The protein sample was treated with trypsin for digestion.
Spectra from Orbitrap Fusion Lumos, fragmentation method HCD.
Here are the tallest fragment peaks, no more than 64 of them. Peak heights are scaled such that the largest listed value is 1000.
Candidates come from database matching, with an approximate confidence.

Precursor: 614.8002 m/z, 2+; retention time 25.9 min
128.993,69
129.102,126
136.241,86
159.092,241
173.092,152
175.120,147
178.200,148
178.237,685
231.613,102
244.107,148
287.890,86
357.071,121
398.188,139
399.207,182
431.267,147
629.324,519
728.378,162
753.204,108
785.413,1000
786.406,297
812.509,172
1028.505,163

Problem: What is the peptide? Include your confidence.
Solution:
- EAGWGVMVSHR (prob. 99%)

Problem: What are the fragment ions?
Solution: 159.092 [immonium W], 173.092 [a2], 175.120 [y1], 244.107 [internal-GW], 399.207 [y3], 629.324 [y5], 728.378 [y6], 785.413 [y7], 1028.505 [y9]

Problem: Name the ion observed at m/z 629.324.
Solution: The ion at m/z 629.324 is y5, corresponding to the last 5 residues (MVSHR), charge 1+.